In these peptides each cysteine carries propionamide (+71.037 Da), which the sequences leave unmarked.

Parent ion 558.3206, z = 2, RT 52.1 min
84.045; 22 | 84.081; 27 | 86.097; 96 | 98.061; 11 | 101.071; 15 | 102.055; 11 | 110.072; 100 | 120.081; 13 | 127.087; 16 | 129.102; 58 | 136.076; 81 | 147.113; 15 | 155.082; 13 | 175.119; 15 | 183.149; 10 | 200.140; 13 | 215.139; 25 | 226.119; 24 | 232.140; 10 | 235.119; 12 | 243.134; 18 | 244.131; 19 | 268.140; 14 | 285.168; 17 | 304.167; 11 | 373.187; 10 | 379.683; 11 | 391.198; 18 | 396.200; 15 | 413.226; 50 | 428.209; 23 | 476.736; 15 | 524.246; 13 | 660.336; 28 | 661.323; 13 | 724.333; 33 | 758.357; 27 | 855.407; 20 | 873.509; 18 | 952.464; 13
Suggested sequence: LEAEGLIDKK
Confidence in the match: uncertain, 60%
Close rivals: none close
Measured neutral mass: 1114.627 Da
Peak identities: 84.045 = imm E-H2O, 84.081 = imm K-NH3, 86.097 = imm L/I, 102.055 = imm E, 129.102 = y1-H2O, 147.113 = y1, 215.139 = a2, 243.134 = b2, 873.509 = y8

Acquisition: The material is from Homo sapiens. The digestion used trypsin. Instrument: Q Exactive HF (fragmentation by HCD).